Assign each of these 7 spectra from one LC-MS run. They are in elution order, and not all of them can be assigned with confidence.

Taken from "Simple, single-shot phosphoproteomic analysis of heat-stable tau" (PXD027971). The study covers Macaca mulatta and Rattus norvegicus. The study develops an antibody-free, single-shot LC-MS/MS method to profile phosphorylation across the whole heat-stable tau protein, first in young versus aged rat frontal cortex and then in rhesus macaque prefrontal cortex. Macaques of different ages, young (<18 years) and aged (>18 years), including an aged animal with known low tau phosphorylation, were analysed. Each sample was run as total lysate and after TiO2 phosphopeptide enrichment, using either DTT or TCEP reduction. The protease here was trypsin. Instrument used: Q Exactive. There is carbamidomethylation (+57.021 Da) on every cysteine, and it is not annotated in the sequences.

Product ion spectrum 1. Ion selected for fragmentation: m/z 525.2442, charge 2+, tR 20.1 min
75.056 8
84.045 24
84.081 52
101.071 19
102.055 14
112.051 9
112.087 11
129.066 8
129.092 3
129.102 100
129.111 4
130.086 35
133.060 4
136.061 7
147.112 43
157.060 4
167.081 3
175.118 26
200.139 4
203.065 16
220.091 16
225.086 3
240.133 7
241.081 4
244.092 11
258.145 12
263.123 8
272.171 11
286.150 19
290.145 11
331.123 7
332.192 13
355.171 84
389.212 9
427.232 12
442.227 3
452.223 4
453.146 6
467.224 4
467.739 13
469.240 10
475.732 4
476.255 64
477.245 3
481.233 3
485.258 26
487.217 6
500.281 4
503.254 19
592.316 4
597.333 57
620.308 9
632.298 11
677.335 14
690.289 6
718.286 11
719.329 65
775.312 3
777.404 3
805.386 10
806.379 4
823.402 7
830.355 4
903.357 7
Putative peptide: RES(ph)PPAGQK (confidence 99%)
Peak annotations:
147.112,y1
332.192,y3
500.281,y5
597.333,y6
286.150,b2
453.146,b3
718.286,b6
775.312,b7
129.102,y1-H2O
130.086,y1-NH3
258.145,y2-NH3
355.171,b3-H3PO4
452.223,b4-H3PO4
620.308,b6-H3PO4
677.335,b7-H3PO4
805.386,b8-H3PO4
129.111,a1
476.255,parent-H3PO4^2
84.045,immonium E-H2O
84.081,immonium K-NH3
101.071,immonium Q
102.055,immonium E
112.087,immonium R-NH3

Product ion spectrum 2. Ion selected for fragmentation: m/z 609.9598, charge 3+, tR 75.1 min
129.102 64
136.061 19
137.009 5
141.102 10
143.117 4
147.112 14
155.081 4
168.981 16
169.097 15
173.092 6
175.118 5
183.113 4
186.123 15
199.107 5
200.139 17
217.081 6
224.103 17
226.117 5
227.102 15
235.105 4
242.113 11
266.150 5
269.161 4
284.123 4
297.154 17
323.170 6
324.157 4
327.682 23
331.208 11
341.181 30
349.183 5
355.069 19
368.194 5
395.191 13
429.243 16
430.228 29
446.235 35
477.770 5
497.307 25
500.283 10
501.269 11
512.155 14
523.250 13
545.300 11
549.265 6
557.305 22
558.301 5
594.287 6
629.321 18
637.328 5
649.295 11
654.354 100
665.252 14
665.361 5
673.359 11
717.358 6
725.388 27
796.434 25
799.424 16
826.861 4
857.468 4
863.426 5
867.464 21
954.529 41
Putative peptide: ATS(ph)VPEPAQAAAPPEVGR (confidence 95%) / AT(ph)SVPEPAQAAAPPEVGR (confidence 5%)
Peak annotations for the leading candidate:
175.118,y1
331.208,y3
557.305,y5
654.354,y6
327.682,y6^2
725.388,y7
796.434,y8
867.464,y9
173.092,b2
665.252,b6
637.328,y6-NH3
155.081,b2-H2O
242.113,b3-H3PO4
341.181,b4-H3PO4
863.426,b9-H3PO4
266.150,int APP
297.154,int PAQ
324.157,int PEP
368.194,int PAQA
395.191,int PEPA
523.250,int PEPAQ
594.287,int PEPAQA

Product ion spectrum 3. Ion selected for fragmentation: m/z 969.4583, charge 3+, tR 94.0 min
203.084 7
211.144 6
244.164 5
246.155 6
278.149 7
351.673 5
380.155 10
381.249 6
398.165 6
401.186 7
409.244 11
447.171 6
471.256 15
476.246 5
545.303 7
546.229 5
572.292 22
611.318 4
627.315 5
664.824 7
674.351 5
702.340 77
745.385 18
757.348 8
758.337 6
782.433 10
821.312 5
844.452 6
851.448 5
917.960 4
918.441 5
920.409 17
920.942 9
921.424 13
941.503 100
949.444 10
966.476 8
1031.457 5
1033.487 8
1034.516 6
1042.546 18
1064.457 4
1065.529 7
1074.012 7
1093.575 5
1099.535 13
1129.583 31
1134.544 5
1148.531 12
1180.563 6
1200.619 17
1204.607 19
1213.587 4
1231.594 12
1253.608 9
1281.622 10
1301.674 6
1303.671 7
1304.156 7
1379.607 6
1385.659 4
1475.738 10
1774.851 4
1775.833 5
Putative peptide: MAPTPIPTRS(ph)PSDSSTASTPVAEQIER (confidence 75%) / MAPTPIPT(ph)RSPSDSSTASTPVAEQIER (confidence 10%) / MAPTPIPTRSPS(ph)DSSTASTPVAEQIER (confidence 10%)
Peak annotations for the leading candidate:
545.303,y4
674.351,y5
745.385,y6
844.452,y7
941.503,y8
471.256,y8^2
1042.546,y9
1129.583,y10
1200.619,y11
1301.674,y12
1475.738,y14
1774.851,y17
1148.531,y21^2
1253.608,y23^2
203.084,b2
401.186,b4
611.318,b6
1099.535,y21-H3PO4^2
1204.607,y23-H3PO4^2
1303.671,y25-H3PO4^2
211.144,int PI
409.244,int PTPI

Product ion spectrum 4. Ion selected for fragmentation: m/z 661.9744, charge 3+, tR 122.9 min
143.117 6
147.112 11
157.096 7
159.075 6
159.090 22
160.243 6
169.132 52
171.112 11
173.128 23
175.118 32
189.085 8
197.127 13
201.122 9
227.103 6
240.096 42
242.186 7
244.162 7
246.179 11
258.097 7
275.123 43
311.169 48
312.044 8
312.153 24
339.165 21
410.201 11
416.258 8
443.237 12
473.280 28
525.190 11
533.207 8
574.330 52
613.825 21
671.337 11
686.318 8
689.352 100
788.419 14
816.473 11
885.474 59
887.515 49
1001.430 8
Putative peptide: GLLS(ph)DSMTDVPVDTGVAAR (confidence 45%) / GLLSDS(ph)MTDVPVDTGVAAR (confidence 35%) / GLLSDSMT(ph)DVPVDTGVAAR (confidence 15%)
Peak annotations for the leading candidate:
175.118,y1
416.258,y4
473.280,y5
574.330,y6
689.352,y7
788.419,y8
885.474,y9
443.237,y9^2
171.112,b2
671.337,y7-H2O
686.318,b7-H3PO4
143.117,a2
157.096,int GV
159.075,int TG
169.132,int VP-CO
197.127,int VP
312.153,int DVP

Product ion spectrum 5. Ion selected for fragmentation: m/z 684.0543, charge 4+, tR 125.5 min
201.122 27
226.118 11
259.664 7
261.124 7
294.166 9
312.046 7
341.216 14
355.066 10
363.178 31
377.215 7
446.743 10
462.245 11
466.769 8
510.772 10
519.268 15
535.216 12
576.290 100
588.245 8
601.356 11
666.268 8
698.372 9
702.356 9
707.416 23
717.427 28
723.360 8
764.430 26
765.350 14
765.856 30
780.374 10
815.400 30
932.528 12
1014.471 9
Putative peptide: ASSKNDLQS(ph)PTEHISDYGFGGVMGR (confidence 50%) / ASSKNDLQSPTEHIS(ph)DYGFGGVMGR (confidence 15%) / ASS(ph)KNDLQSPTEHISDYGFGGVMGR (confidence 10%) / AS(ph)SKNDLQSPTEHISDYGFGGVMGR (confidence 10%)
Peak annotations for the leading candidate:
363.178,y3
462.245,y4
519.268,y5
576.290,y6
723.360,y7
780.374,y8

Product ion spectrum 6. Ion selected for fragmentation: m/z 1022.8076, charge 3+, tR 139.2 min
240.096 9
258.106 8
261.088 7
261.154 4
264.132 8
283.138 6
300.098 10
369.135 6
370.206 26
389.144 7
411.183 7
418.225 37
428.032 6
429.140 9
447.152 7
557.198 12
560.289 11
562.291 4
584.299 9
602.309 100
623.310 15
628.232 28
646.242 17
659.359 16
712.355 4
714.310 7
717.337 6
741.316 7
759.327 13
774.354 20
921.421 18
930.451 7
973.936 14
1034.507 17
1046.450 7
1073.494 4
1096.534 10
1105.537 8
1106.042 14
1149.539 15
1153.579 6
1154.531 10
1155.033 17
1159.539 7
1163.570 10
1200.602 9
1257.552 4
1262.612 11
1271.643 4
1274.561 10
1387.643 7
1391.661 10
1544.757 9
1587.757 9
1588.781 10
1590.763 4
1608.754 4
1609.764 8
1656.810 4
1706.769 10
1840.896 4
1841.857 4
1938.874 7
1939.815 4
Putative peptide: EGMEQALPSGKPSS(ph)PVELDLFGDPSPSSK (confidence 80%) / EGMEQALPSGKPS(ph)SPVELDLFGDPSPSSK (confidence 10%) / EGMEQALPS(ph)GKPSSPVELDLFGDPSPSSK (confidence 5%)
Peak annotations for the leading candidate:
418.225,y4
602.309,y6
717.337,y7
774.354,y8
921.421,y9
1034.507,y10
1149.539,y11
1262.612,y12
1391.661,y13
1587.757,y15
1938.874,y18
1154.531,y22^2
447.152,b4
646.242,b6
759.327,b7
1073.494,b20^2
584.299,y6-H2O
623.310,y12-NH3^2
1656.810,y16-H3PO4
1840.896,y18-H3PO4
1105.537,y22-H3PO4^2
300.098,b3-H2O
429.140,b4-H2O
557.198,b5-H2O
628.232,b6-H2O
741.316,b7-H2O
1706.769,b17-H3PO4
240.096,int EQ-H2O
258.106,int EQ
261.088,int ME
370.206,int PSGK
389.144,int MEQ
1106.042,y22-H3PO4^2 iso1
1155.033,y22^2 iso1

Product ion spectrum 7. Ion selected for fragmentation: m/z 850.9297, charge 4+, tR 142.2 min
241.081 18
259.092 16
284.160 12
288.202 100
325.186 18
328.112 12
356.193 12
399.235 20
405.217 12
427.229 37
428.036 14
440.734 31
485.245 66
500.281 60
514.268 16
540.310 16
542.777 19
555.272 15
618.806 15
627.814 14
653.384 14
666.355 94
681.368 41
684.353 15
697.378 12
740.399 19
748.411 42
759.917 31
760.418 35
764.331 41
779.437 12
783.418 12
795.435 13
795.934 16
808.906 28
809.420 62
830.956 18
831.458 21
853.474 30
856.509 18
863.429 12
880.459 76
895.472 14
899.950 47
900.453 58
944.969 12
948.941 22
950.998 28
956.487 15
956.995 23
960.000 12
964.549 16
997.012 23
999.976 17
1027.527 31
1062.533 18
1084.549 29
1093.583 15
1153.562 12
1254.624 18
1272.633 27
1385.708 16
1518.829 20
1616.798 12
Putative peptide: ERAQPVQAFGSTLQEAAPSQLEGKLPS(ph)PDIR (confidence 98%)
Peak annotations:
288.202,y2
500.281,y4
764.331,y6
1062.533,y9
1616.798,y14
808.906,y14^2
485.245,b4
681.368,b6
809.420,b7
405.217,b7^2
880.459,b8
440.734,b8^2
1027.527,b9
514.268,b9^2
1084.549,b10
542.777,b10^2
1272.633,b12
1385.708,b13
666.355,y6-H3PO4
779.437,y7-H3PO4
964.549,y9-H3PO4
1518.829,y14-H3PO4
759.917,y14-H3PO4^2
795.435,y15-H3PO4^2
830.956,y16-H3PO4^2
895.472,y17-H3PO4^2
999.976,y18-NH3^2
863.429,b8-NH3
1153.562,b11-H2O
1254.624,b12-H2O
627.814,b12-H2O^2
684.353,b13-H2O^2
325.186,int QPV
555.272,int PSQLE
760.418,y14-H3PO4^2 iso1
795.934,y15-H3PO4^2 iso1
831.458,y16-H3PO4^2 iso1